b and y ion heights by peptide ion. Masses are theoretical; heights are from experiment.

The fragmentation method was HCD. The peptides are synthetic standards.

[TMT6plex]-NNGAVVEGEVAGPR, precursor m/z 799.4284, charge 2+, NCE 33
175.12 10 y1
272.17 10 y2
329.19 16 y3
344.21 52 b1
400.23 13 y4
458.26 30 b2
499.30 51 y5
515.28 19 b3
586.31 45 b4
628.34 4 y6
685.38 100 b5
784.45 35 b6
814.41 23 y8
913.49 58 b7
970.52 7 b8
1012.54 19 y10
1083.58 8 y11
1099.56 30 b9
1140.60 18 y12
1198.63 13 b10
1254.64 19 y13
1269.66 13 b11
1326.69 7 b12

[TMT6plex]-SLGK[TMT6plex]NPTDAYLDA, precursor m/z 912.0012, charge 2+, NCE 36
205.08 2 y2
317.20 7 b1
430.29 4 b2
487.31 2 b3
528.33 2 b6²⁺
578.86 7 b7²⁺
636.37 100 b8²⁺
671.89 41 b9²⁺
753.42 25 b10²⁺
809.96 7 b11²⁺
844.57 2 b4
867.48 16 b12²⁺
958.61 5 b5
1271.74 2 b8
1342.77 1 b9

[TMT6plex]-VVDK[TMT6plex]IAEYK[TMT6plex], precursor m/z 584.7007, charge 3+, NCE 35
329.24 37 b1
376.28 21 y1
428.31 14 b2
450.80 30 b4²⁺
507.34 28 b5²⁺
539.34 36 y2
542.86 21 b6²⁺
543.33 72 b3
605.38 100 y6²⁺
607.38 35 b7²⁺
662.90 17 y7²⁺
668.38 22 y3
688.91 10 b8²⁺
712.43 50 y8²⁺
739.42 40 y4
852.50 15 y5
900.59 2 b4
1013.68 2 b5
1084.71 2 b6
1213.76 3 b7

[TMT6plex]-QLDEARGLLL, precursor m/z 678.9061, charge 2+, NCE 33
132.10 4 y1
245.19 26 y2
358.23 62 b1
471.31 18 b2
471.76 53 b6²⁺
500.27 13 b7²⁺
556.82 33 b8²⁺
571.39 4 y5
586.34 100 b3
613.36 63 b9²⁺
642.43 62 y6
715.38 46 b4
771.47 59 y7
786.42 8 b5
886.50 13 y8
999.58 21 y9
1112.63 1 b8